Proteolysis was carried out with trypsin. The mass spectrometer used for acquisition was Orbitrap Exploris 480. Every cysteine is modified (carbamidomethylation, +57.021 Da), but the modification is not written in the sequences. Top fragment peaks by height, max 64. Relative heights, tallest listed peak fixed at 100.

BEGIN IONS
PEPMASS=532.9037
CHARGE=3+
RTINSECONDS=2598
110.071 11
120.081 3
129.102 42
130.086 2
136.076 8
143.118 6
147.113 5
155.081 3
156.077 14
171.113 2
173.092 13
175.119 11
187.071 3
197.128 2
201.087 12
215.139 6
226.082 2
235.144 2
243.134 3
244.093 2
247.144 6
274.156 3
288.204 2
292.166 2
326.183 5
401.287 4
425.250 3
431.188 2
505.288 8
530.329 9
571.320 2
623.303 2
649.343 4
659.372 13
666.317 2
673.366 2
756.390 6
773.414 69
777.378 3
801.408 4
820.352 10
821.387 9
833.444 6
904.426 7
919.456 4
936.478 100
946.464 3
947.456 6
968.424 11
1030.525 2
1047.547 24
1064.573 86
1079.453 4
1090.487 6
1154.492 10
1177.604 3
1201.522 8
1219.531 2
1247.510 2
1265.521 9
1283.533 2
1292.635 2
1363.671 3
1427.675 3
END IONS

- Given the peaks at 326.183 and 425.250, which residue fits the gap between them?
  The gap amounts to 99.067; the matching residue is valine (V) at residue mass 99.068.

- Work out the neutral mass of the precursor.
  Taking the proton mass 1.00728 off the m/z and then multiplying by 3 gives 1595.689 Da.

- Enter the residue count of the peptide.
  It has 15 residues.

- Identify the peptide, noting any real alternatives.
  AEIEGEM(ox)GDSHVGLH (99%)

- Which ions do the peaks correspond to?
  156.077 y1 +H; 326.183 y3 +GL; 425.250 y4 +V; 649.343 y6 +SH; 821.387 y8 +GD; 968.424 y9 +M(ox); 1154.492 y11 +GE; 1283.533 y12 +E; 201.087 b2 +AE; 904.426 y9-CH4SO; 1079.453 y10-H2O; 1090.487 y11-CH4SO; 1219.531 y12-CH4SO; 1265.521 y12-H2O; 173.092 a2; 110.071 imm H

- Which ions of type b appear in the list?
  b2.

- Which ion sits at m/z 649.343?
  That's y6 at m/z 649.343, in other words the last 6 residues (SHVGLH), charge 1+.

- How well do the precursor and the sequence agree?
  We calculate m/z 532.9035, so the error is +0.4 ppm.

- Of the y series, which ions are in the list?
  y1, y3, y4, y6, y8, y9, y11 and y12.